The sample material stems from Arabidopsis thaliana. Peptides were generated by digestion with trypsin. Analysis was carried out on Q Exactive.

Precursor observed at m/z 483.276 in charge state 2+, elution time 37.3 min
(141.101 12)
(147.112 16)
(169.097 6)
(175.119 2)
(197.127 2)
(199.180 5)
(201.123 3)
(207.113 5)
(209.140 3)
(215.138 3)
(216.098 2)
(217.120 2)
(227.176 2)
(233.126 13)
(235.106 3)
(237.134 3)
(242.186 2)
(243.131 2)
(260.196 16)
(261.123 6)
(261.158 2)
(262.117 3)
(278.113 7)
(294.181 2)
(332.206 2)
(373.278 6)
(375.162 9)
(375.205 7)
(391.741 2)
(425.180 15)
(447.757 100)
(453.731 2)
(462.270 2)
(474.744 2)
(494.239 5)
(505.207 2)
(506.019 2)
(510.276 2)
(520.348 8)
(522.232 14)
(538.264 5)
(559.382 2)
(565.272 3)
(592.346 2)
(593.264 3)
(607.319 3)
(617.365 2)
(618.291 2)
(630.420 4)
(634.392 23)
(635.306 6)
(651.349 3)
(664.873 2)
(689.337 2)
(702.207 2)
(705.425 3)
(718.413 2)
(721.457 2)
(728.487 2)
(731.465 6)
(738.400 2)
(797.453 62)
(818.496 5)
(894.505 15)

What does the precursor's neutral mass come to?
M = (m/z − 1.00728) × 2 = 964.537 Da.

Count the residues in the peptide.
8 residues in total.

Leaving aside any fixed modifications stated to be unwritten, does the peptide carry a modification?
No, there is none to report.

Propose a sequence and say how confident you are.
APYNFIIK
ID confidence: 99%

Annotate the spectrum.
| m/z | ion |
|---|---|
| 141.101 | a2 |
| 147.112 | y1 |
| 169.097 | b2 |
| 199.180 | internal II-28 |
| 227.176 | internal II |
| 233.126 | internal PY-28 |
| 242.186 | y2-18 |
| 260.196 | y2 |
| 261.123 | internal PY |
| 261.158 | internal FI |
| 262.117 | internal NF |
| 278.113 | internal YN |
| 373.278 | y3 |
| 375.205 | internal NFI |
| 425.180 | internal YNF |
| 447.757 | y7^2 |
| 520.348 | y4 |
| 522.232 | internal PYNF |
| 538.264 | internal YNFI |
| 565.272 | a5 |
| 593.264 | b5 |
| 617.365 | y5-17 |
| 634.392 | y5 |
| 797.453 | y6 |
| 894.505 | y7 |

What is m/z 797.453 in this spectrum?
m/z 797.453 is y6: the last 6 residues (YNFIIK), charge 1+.